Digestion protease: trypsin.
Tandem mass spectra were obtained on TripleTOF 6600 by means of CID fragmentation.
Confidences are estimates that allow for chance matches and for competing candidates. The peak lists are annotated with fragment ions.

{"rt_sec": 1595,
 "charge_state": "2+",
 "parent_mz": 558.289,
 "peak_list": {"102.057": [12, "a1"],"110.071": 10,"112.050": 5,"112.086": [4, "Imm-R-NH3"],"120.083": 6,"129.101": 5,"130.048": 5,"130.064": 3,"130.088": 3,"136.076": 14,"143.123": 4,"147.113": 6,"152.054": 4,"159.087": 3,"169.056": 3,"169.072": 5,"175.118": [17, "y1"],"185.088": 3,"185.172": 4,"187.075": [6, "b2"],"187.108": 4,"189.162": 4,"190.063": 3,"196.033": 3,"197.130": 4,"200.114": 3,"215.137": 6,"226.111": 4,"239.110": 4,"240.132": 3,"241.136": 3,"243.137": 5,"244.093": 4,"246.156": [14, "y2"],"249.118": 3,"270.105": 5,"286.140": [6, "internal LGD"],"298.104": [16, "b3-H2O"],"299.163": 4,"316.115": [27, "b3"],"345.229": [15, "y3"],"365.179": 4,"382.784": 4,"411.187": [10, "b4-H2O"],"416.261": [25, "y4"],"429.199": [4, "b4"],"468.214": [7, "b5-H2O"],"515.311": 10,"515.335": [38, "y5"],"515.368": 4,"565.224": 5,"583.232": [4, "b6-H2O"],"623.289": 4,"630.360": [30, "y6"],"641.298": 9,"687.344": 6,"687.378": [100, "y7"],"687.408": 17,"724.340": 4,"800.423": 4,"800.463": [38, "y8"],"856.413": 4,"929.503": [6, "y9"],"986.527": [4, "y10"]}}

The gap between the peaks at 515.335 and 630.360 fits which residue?
Observed difference: 115.025. Matching residue: aspartate (D). Residue mass: 115.027.

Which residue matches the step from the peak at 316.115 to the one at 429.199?
Here the gap is 113.084, a match for leucine or isoleucine (L/I) with its residue mass of 113.084.

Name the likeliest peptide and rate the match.
EGELGDVAVAR
Certainty: confident

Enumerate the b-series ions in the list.
b2, b3 and b4.

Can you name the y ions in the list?
y1, y2, y3, y4, y5, y6, y7, y8, y9 and y10.